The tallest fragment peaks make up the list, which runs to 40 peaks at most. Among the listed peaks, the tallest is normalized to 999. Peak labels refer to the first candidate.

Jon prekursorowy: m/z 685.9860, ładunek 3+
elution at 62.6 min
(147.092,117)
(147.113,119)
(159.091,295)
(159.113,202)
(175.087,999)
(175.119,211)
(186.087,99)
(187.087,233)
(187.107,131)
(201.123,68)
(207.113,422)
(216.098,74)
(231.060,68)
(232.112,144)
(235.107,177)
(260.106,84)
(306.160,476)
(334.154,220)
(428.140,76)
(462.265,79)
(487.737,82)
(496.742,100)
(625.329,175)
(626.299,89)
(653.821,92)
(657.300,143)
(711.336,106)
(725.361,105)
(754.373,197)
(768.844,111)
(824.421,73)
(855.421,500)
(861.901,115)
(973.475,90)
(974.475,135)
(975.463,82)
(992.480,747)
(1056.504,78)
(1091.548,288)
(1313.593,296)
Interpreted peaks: 175.119 (y1) | 462.265 (y4) | 625.329 (y5) | 754.373 (y6) | 855.421 (y7) | 992.480 (y8) | 496.742 (y8^2+) | 1091.548 (y9) | 653.821 (y11^2+) | 711.336 (y12^2+) | 768.844 (y13^2+) | 861.901 (y15^2+) | 334.154 (b2) | 974.475 (y8-H2O) | 975.463 (y8-NH3) | 487.737 (y8-H2O^2+) | 306.160 (a2) | 159.113 (int(SV-CO)) | 187.107 (int(SV)) | 201.123 (int(SL)) | 216.098 (int(SQ)) | 231.060 (int(DD)) | 159.091 (W immonium)
Rank 1: FWSVDDSQVHTEYSSLR, 99%
Mods: none | Elemental formula: C91H130N24O31 | Calculated mass: 2054.9334 Da | Measured neutral mass: 2054.936 Da | Order not fixed by the main ion series: F1-W2, S3-V4, S7-Q8, S14-L16

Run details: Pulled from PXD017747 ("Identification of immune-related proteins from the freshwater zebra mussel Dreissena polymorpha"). Taxonomy: Dreissena polymorpha. Protease used: trypsin. MS/MS acquired on Q Exactive HF.